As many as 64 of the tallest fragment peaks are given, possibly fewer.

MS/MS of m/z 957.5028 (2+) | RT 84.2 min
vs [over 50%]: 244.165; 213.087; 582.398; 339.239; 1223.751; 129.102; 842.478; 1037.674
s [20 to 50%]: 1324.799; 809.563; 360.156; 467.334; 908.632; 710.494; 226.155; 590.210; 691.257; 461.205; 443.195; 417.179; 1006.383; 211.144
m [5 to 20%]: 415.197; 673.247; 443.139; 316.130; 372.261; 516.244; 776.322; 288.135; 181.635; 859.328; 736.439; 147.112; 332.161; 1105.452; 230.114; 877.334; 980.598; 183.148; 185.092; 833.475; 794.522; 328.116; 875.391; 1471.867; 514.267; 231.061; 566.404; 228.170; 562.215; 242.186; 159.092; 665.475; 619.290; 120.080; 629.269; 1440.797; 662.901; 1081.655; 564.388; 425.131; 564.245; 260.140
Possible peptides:
1) DDPDFTWEVVKPLKPK: almost certain, 99%
Modified residues: none
Calculated monoisotopic mass: 1912.9935 Da
Bonds covered: 13 of 15
Taxon: Arabidopsis thaliana
Fragment annotation: 120.08 = imm. F; 129.10 = y1-H2O; 147.11 = y1; 159.09 = imm. W; 183.15 = int PL-CO; 185.09 = int DP-CO; 211.14 = int PL; 213.09 = int DP; 226.16 = y2-H2O; 228.17 = int VK; 231.06 = b2; 242.19 = int LK; 244.17 = y2; 260.14 = int TW-CO; 288.14 = int TW; 316.13 = int WE; 328.12 = b3; 339.24 = int KPL; 360.16 = int PDF; 372.26 = y3; 415.20 = int WEV; 417.18 = int TWE; 425.13 = b4-H2O; 443.14 = b4; 461.21 = int PDFT; 467.33 = y4-H2O; 514.27 = int WEVV; 516.24 = int TWEV; 562.22 = a5; 564.25 = int FTWE; 582.40 = y5; 590.21 = b5; 662.90 = y11^2; 673.25 = b6-H2O; 691.26 = b6; 710.49 = y6; 736.44 = y12^2; 776.32 = int PDFTWE; 809.56 = y7; 833.48 = y14-H2O^2; 842.48 = y14^2; 859.33 = b7-H2O; 877.33 = b7; 908.63 = y8; 1006.38 = b8; 1037.67 = y9; 1105.45 = b9; 1223.75 = y10; 1324.80 = y11; 1471.87 = y12

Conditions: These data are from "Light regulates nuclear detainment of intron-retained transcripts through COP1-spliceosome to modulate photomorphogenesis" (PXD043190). Sample: Arabidopsis thaliana. The sample: genotype: DCS2 overexpression (YFP tag); treatment: immunoprecipitation bait DCS2 (YFP tag). Proteins were proteolysed with trypsin. The instrument in this experiment was Orbitrap Fusion; ions were fragmented by HCD.